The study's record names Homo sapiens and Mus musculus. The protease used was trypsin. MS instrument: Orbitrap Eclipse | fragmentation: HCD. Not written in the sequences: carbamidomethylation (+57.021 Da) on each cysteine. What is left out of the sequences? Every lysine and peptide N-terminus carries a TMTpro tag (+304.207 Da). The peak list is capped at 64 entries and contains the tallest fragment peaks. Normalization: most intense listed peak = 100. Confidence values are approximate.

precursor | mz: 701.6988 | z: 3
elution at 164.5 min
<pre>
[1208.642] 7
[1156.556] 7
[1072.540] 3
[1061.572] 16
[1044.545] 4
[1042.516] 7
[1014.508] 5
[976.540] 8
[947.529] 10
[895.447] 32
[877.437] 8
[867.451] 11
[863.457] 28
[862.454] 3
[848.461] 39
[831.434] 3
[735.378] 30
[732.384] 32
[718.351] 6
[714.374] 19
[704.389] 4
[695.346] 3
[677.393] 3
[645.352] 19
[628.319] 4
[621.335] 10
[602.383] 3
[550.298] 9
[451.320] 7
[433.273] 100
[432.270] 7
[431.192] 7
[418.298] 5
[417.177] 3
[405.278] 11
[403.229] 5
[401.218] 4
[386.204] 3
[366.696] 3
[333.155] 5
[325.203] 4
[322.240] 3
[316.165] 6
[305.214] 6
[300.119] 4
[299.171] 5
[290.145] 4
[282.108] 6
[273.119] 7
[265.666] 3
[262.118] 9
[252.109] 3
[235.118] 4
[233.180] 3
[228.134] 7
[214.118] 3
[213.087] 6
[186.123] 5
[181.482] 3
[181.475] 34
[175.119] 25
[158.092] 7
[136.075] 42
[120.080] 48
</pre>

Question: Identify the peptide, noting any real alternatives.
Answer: QPDSYFNVLNAFLDR
Assignment confidence: 0.99
Competing matches: -

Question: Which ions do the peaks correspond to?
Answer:
  175.119 y1
  290.145 y2
  403.229 y3
  550.298 y4
  621.335 y5
  735.378 y6
  848.461 y7
  947.529 y8
  1061.572 y9
  1208.642 y10
  433.273 b1
  645.352 b3
  732.384 b4
  895.447 b5
  1042.516 b6
  1156.556 b7
  158.092 y1-NH3
  273.119 y2-NH3
  386.204 y3-NH3
  718.351 y6-NH3
  831.434 y7-NH3
  1044.545 y9-NH3
  628.319 b3-NH3
  714.374 b4-H2O
  877.437 b5-H2O
  405.278 a1
  704.389 a4
  867.451 a5
  186.123 internal-NV-CO
  213.087 internal-PD
  214.118 internal-NV
  228.134 internal-LN
  262.118 internal-FN
  282.108 internal-PDS-H2O
  299.171 internal-LNA
  300.119 internal-PDS
  333.155 internal-NAF
  120.080 imm(F)
  136.075 imm(Y)
  305.214 intact tag

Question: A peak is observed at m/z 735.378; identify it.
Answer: The peak at m/z 735.378 is y6: the last 6 residues (NAFLDR), charge 1+.

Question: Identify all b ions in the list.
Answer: b1, b3, b4, b5, b6 and b7.

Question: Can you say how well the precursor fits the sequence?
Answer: Calculated m/z: 701.6992; error: -0.6 ppm.